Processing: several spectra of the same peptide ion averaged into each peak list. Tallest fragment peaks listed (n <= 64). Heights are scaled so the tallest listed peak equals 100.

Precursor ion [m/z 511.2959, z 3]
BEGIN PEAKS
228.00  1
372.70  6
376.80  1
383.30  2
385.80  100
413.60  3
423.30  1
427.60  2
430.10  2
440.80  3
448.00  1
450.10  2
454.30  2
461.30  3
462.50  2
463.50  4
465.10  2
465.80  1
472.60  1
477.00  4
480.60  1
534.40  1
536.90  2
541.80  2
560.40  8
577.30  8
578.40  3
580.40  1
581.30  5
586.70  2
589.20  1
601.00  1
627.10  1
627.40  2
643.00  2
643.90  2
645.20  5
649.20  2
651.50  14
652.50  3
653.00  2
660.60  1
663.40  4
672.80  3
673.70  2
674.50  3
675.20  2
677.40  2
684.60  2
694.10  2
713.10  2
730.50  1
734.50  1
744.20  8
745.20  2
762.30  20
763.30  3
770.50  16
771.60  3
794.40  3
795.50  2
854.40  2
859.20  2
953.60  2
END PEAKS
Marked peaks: y(4) = 461.30, y(5) +V = 560.40, y(7) +PL = 770.50, y(7)++ = 385.80, y(12)++ = 674.50, b(6) = 663.40, b(7) +V = 762.30, b(12)++ = 643.90, b(7)-H2O++ = 372.70, b(7) isotope = 763.30, y(7) isotope = 771.60
Match: LAIDYSVPLVTNVK
Assignment confidence: 99%
Mods: none
Molecular formula: C71H118N16O21
Explained intensity: 56%
Backbone bonds with an ion: 6 of 13
Protein's organism: Schizosaccharomyces pombe
Residues the ladder does not order: L1-A2, I3-S6, P8-L9, T11-N12, V13-K14

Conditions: The sample derives from Schizosaccharomyces pombe. The fragmentation method was CID. MS2 resolution: low (0.5 m/z tolerance).